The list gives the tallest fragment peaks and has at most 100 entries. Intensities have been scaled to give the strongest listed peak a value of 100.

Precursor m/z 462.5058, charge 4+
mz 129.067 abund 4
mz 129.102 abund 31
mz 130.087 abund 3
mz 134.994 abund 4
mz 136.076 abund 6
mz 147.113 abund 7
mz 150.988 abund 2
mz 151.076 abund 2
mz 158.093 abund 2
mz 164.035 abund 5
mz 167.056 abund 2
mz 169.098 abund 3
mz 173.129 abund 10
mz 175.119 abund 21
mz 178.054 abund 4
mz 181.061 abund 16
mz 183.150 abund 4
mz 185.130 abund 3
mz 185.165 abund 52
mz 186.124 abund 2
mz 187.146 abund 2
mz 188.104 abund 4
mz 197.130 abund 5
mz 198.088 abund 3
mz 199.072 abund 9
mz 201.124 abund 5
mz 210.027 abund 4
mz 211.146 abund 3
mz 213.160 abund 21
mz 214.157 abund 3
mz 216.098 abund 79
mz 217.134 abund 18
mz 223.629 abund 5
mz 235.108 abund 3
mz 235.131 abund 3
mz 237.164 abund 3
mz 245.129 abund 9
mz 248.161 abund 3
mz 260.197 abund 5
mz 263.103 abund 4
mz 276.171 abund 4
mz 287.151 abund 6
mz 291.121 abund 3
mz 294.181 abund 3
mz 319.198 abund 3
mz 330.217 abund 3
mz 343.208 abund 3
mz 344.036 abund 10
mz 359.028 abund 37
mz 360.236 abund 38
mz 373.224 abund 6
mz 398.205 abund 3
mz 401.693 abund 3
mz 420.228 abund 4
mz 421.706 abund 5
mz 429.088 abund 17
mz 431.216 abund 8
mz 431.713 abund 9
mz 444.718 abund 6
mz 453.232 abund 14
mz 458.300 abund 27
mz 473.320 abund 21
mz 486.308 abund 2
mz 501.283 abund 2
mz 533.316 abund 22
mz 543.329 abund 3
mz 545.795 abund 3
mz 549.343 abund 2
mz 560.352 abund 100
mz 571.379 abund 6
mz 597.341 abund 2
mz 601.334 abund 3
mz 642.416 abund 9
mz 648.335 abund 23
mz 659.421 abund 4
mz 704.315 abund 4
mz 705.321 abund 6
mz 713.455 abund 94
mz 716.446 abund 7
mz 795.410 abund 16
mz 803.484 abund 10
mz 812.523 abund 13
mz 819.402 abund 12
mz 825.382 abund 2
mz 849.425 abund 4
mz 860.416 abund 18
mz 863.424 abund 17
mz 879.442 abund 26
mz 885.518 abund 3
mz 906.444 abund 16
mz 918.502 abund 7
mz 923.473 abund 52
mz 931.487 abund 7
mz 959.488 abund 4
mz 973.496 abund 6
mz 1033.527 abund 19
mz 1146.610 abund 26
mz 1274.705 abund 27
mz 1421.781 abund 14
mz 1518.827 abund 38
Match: SQIPFKIDDSGVSIGKR, 0.99
Monoisotopic mass: 1845.9949 Da; Explained intensity: 37%; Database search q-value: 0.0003; Observed mass: 1845.994 Da; Order not shown by the fragments: S1-Q2, G15-K16
Explained peaks:
175.119: y1
360.236: y3
473.320: y4
237.164: y4++
560.352: y5
659.421: y6
330.217: y6++
716.446: y7
803.484: y8
918.502: y9
1033.527: y10
1146.610: y11
1274.705: y12
1421.781: y13
1518.827: y14
216.098: b2
158.093: y1-NH3
343.208: y3-NH3
543.329: y5-NH3
198.088: b2-H2O
199.072: b2-NH3
188.104: a2
373.224: internal-PFK
486.308: internal-IPFK
601.334: internal-PFKID

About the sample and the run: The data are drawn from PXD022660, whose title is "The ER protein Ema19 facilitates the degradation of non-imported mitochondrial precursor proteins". The study covers Chlamydomonas reinhardtii and Saccharomyces cerevisiae. Recorded for this sample: material: cell lysate; medium: full medium with 2% glucose; extract: GFP-Trap co-immunoprecipitation, on-bead tryptic digest. Protein digestion was performed with trypsin. Instrument = Q Exactive HF. Peaks come from MaxQuant's processed lists, in which most multiply charged fragments are given as 1+.